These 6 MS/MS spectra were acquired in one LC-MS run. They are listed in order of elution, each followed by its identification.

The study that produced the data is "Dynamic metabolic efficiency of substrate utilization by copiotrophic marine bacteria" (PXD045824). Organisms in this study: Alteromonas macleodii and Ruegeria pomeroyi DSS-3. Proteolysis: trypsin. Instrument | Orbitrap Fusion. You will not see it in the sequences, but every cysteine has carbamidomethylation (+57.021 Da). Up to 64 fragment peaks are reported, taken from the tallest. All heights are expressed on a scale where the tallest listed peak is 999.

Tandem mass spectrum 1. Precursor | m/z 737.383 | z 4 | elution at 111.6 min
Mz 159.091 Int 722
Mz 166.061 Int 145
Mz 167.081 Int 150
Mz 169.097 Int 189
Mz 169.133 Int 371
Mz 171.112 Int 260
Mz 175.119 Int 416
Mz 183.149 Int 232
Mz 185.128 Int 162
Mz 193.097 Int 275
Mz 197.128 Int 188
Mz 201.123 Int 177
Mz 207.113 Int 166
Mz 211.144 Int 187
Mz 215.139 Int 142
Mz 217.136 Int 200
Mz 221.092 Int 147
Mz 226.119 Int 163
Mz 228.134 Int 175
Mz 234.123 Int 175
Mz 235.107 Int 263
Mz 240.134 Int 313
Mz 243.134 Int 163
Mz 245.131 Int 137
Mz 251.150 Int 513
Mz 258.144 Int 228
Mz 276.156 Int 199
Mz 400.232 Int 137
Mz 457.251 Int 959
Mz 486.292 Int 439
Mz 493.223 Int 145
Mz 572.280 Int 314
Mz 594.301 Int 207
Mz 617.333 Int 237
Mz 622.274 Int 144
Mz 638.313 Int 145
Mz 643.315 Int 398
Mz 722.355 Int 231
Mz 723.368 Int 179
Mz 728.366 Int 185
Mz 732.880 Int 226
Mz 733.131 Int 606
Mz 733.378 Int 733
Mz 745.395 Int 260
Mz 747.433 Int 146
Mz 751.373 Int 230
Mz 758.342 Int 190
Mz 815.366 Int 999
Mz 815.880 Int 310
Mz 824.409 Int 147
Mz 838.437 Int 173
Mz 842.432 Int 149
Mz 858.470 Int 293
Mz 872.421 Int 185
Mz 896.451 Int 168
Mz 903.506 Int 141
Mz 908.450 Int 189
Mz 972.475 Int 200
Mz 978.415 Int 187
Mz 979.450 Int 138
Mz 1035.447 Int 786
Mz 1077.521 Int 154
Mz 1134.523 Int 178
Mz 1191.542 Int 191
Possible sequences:
  QMLHEIGREPTPEELAEKLQMPLEK (good)
Cleavages seen: 5 of 24 | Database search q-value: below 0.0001 | Measured neutral mass: 2945.503 Da | Order not fixed by the main ion series: Q1-K18, P22-L23, E24-K25
Assigned peaks:
m/z 733.378: prec-NH3^4 isotope
m/z 733.131: prec-NH3^4
m/z 486.292: y4
m/z 815.880: b14-NH3^2
m/z 858.470: y7
m/z 745.395: y6
m/z 617.333: y5
m/z 258.144: y2-H2O
m/z 732.880: prec-H2O^4
m/z 972.475: b17-NH3^2
m/z 276.156: y2
m/z 872.421: b15-NH3^2
m/z 728.366: y6-NH3
m/z 1077.521: b9-NH3
m/z 638.313: b11-NH3^2
m/z 493.223: b4-NH3
m/z 622.274: b5-NH3

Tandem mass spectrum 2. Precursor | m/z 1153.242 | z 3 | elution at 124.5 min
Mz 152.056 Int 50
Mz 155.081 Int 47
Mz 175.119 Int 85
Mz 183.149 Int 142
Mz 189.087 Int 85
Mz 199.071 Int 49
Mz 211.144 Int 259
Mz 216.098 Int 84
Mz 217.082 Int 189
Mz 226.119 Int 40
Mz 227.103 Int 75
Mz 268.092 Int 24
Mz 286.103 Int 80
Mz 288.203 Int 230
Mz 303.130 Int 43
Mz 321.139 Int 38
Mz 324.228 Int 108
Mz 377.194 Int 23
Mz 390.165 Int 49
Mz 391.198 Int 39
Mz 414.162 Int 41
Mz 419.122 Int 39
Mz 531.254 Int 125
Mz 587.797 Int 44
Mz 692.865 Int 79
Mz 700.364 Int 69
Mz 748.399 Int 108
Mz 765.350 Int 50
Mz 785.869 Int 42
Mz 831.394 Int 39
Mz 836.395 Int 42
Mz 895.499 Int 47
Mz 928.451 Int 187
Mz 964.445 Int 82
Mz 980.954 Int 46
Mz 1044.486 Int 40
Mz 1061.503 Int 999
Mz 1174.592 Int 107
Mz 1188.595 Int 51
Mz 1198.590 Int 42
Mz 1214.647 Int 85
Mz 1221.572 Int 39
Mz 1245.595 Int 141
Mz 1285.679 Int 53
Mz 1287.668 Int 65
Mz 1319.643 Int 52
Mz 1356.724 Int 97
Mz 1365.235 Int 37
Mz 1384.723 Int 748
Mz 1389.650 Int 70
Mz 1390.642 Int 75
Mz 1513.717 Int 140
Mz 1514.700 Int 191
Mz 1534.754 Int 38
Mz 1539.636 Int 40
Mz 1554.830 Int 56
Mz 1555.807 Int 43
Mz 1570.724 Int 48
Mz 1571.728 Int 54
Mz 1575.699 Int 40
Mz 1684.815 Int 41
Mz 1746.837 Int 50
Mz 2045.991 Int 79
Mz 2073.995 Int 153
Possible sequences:
  FGVSPGATDRLLAACEEEGLPLLPGAATASEAMR (good)
Cleavages seen: 15 of 33 | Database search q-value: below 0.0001 | Measured neutral mass: 3456.704 Da | Order not fixed by the main ion series: F1-S4, P5-L12, C15-E18, G25-A26, T28-E31, A32-M33
Assigned peaks:
m/z 1061.503: y11
m/z 1384.723: y14
m/z 211.144: int. LP
m/z 2073.995: b20
m/z 183.149: int. LP-CO
m/z 531.254: y11^2
m/z 324.228: int. LPL
m/z 1174.592: y12
m/z 1356.724: b14
m/z 175.119: y1
m/z 1214.647: b12
m/z 964.445: y10
m/z 2045.991: a20
m/z 692.865: y14^2
m/z 1287.668: y13
m/z 1554.830: y16
m/z 1285.679: b13
m/z 765.350: y7
m/z 155.081: int. PG
m/z 980.954: b19^2
m/z 587.797: y12^2
m/z 836.395: y8
m/z 1044.486: y11-NH3
m/z 226.119: int. PGA
m/z 391.198: b4
m/z 419.122: int. CEE
m/z 377.194: y3
Further peaks fit a co-eluting peptide: DTSQPEYLEAQIAEHGLWGSPGYPMPEADIR (3+), giving b2 217.082, y2 288.203, y6 700.364, y8 928.451, y11 1245.595, y13 1389.650

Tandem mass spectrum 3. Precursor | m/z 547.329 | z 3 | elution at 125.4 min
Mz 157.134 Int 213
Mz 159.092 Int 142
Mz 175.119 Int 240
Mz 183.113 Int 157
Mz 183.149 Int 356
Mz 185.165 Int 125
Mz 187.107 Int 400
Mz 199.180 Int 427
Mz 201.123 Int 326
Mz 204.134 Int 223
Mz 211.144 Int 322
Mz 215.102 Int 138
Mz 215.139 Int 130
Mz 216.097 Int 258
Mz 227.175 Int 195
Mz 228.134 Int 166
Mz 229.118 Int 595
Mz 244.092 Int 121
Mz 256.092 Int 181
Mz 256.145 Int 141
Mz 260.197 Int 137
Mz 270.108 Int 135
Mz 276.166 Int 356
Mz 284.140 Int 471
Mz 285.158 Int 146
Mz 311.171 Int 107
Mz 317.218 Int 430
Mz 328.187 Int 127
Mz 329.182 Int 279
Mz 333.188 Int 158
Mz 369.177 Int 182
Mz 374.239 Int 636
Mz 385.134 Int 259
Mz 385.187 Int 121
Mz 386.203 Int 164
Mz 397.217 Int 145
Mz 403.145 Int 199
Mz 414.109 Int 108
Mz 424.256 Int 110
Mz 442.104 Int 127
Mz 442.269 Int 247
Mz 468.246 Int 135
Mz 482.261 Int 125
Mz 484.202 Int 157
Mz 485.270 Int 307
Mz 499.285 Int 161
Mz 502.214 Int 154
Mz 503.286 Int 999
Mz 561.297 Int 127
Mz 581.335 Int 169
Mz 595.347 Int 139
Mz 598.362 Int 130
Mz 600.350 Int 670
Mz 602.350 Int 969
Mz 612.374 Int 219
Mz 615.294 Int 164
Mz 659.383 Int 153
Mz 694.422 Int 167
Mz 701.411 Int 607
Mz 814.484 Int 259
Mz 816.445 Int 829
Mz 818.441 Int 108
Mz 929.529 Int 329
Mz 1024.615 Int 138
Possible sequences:
  IITNLGVLDVVEGGLK (good)
Cleavages seen: 11 of 15 | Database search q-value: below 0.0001 | Measured neutral mass: 1638.965 Da | Order not fixed by the main ion series: T3-N4, L5-G6, L15-K16
Assigned peaks:
m/z 503.286: y5
m/z 602.350: y6
m/z 816.445: y8
m/z 374.239: y4
m/z 701.411: y7
m/z 317.218: y3
m/z 199.180: a2
m/z 187.107: int. DV-CO
m/z 929.529: y9
m/z 485.270: y5-H2O
m/z 329.182: int. ITN
m/z 216.097: int. TN
m/z 442.269: b4
m/z 612.374: b6
m/z 227.175: b2
m/z 228.134: int. NL
m/z 386.203: int. TNLG
m/z 285.158: int. NLG
m/z 595.347: b6-NH3
m/z 215.102: int. DV
m/z 260.197: y2
m/z 215.139: int. IT
m/z 328.187: int. VLD
m/z 244.092: int. EGG
m/z 424.256: b4-H2O
m/z 311.171: int. ITN-H2O
Further peaks fit a co-eluting peptide: IDGTEVPLLTPWIGK (3+), giving y2 204.134, b2 229.118, y5 600.350, b6 615.294, y7 814.484, y9 1024.615

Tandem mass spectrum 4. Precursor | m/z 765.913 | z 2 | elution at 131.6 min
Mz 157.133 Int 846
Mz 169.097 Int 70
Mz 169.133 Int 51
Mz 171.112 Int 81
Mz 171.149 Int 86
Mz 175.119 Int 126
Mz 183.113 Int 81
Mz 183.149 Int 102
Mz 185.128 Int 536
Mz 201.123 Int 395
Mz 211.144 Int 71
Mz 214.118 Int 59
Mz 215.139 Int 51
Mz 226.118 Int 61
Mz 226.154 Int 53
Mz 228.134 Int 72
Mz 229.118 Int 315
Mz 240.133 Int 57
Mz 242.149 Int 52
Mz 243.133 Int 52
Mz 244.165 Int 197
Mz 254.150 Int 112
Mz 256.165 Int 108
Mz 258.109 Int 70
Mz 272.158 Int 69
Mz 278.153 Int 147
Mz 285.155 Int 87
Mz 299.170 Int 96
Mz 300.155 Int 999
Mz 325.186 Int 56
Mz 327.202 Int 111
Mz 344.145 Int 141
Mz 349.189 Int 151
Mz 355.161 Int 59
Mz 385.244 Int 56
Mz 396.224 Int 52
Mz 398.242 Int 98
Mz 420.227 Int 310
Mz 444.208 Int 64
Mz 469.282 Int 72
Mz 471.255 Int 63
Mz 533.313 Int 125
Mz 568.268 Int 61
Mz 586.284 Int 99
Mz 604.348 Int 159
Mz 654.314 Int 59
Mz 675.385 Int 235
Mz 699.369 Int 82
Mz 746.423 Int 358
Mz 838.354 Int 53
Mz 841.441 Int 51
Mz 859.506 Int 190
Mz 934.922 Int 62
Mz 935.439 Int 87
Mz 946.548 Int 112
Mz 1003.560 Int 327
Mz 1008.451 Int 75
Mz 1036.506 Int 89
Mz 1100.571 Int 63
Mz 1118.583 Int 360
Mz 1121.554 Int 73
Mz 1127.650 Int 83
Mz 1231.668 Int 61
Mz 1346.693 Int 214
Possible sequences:
  AIDLDGSLAAAIAAMK (firm)
Cleavages seen: 12 of 15 | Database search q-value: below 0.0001 | Measured neutral mass: 1529.811 Da | Order not fixed by the main ion series: A1-I2, G6-S7, M15-K16
Assigned peaks:
m/z 300.155: b3
m/z 157.133: a2
m/z 185.128: b2
m/z 201.123: int. SL
m/z 1118.583: y12
m/z 746.423: y8
m/z 1003.560: y11
m/z 229.118: int. ID
m/z 420.227: y4
m/z 675.385: y7
m/z 1346.693: y14
m/z 859.506: y9
m/z 604.348: y6
m/z 349.189: y3
m/z 278.153: y2
m/z 344.145: int. DLD
m/z 533.313: y5
m/z 327.202: int. LAAA
m/z 256.165: int. LAA
m/z 183.113: int. SL-H2O
m/z 272.158: a3
m/z 1100.571: y12-H2O
m/z 1231.668: y13
m/z 654.314: b7-H2O
m/z 214.118: int. AAA

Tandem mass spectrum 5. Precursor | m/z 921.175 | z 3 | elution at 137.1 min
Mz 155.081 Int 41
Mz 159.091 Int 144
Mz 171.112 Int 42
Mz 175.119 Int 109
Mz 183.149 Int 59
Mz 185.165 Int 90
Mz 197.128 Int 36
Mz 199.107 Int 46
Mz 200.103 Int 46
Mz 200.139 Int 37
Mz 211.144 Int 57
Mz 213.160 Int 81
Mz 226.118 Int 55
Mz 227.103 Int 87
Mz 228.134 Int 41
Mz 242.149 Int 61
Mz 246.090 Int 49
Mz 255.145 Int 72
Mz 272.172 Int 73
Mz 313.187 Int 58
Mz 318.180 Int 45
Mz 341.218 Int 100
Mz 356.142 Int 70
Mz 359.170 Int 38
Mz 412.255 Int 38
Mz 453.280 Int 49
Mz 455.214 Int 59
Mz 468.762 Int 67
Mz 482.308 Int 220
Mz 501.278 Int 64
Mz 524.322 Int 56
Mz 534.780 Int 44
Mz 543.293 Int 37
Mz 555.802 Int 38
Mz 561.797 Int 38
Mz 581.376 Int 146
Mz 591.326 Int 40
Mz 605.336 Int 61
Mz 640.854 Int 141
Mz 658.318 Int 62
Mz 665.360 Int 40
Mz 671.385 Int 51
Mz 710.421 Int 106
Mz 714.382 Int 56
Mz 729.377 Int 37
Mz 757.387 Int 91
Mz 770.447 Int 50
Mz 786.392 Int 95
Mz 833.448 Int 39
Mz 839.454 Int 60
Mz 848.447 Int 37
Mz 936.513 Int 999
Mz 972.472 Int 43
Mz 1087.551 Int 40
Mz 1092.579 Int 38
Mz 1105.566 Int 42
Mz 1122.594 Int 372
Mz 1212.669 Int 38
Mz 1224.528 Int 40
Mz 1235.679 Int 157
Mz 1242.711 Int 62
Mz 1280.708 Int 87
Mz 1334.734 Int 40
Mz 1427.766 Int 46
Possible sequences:
  VLQAMDVKGPAVAFVLWPEEVPLPR (firm)
Cleavages seen: 19 of 24 | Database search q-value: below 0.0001 | Measured neutral mass: 2760.503 Da | Order not fixed by the main ion series: V1-L2, K8-A11, P22-L23
Assigned peaks:
m/z 936.513: y8
m/z 1122.594: y9
m/z 482.308: y4
m/z 1235.679: y10
m/z 581.376: y5
m/z 159.091: imm W
m/z 640.854: b13^2
m/z 175.119: y1
m/z 710.421: y6
m/z 341.218: b3
m/z 757.387: b7
m/z 185.165: a2
m/z 227.103: int. PE
m/z 1280.708: b13
m/z 213.160: b2
m/z 272.172: y2
m/z 255.145: y2-NH3
m/z 356.142: int. PEE
m/z 468.762: y8^2
m/z 658.318: b6
m/z 605.336: b12^2
m/z 242.149: int. LQ
m/z 839.454: y7
m/z 183.149: int. PL-CO
m/z 455.214: int. PEEV
m/z 313.187: int. LQA
m/z 211.144: int. PL
m/z 714.382: b14^2
m/z 226.118: int. GPA
m/z 1427.766: b14
m/z 200.103: int. QA
m/z 199.107: int. PE-CO
m/z 318.180: int. VAF
m/z 171.112: int. AV
m/z 1105.566: y9-NH3
m/z 155.081: int. GP
m/z 1334.734: y11
m/z 412.255: b4
m/z 1092.579: b11-H2O
m/z 555.802: b11^2
m/z 561.797: y9^2
m/z 543.293: b5
m/z 197.128: int. VP

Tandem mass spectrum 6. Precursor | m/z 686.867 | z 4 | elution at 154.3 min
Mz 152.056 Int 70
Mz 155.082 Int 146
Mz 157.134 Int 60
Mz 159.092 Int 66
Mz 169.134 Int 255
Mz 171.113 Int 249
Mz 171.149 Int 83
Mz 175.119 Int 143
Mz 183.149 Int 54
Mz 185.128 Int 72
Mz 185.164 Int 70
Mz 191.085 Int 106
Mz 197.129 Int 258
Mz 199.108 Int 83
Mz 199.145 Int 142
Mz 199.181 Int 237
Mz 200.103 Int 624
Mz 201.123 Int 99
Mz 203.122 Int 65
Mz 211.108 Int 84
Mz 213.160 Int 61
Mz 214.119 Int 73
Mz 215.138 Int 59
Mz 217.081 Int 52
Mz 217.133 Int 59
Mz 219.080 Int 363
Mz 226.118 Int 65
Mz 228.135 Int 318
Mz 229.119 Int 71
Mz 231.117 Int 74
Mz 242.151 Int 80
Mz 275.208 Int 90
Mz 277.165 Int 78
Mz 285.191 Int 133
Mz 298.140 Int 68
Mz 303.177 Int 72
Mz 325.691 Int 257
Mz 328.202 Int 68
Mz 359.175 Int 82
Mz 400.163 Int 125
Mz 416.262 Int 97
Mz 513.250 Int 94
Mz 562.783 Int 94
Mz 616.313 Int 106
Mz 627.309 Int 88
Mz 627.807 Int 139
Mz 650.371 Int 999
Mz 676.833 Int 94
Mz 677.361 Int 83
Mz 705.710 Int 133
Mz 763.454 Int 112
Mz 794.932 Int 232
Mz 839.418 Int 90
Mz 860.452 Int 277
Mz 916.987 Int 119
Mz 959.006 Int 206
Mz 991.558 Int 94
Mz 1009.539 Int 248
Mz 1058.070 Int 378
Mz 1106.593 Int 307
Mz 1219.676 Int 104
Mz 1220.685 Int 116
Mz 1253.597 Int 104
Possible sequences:
  AGALSMVPTTSSATHLIDEVLPHLAGR (firm)
Cleavages seen: 13 of 26 | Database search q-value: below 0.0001 | Measured neutral mass: 2743.439 Da | Order not fixed by the main ion series: A1-A3, L4-V7, T10-L16, E19-V20, A25-G26
Assigned peaks:
m/z 650.371: y6
m/z 200.103: b3
m/z 1058.070: y20^2
m/z 219.080: int. SM
m/z 1106.593: y10
m/z 197.129: int. VP
m/z 325.691: y6^2
m/z 169.134: int. VP-CO
m/z 171.113: int. PT-CO
m/z 1009.539: y19^2
m/z 959.006: y18^2
m/z 175.119: y1
m/z 705.710: y20^3
m/z 1220.685: y11 isotope
m/z 763.454: y7
m/z 191.085: int. SM-CO
m/z 1219.676: y11
m/z 201.123: int. LS
m/z 416.262: y4
m/z 513.250: b6-H2O
m/z 991.558: y9
m/z 199.108: int. PT
m/z 242.151: int. GAL
m/z 277.165: y5^2
m/z 231.117: int. MV
m/z 185.128: int. AL
m/z 303.177: y3
m/z 229.119: int. ID
m/z 185.164: int. VL-CO
m/z 203.122: int. MV-CO
m/z 213.160: int. VL
m/z 157.134: int. AL-CO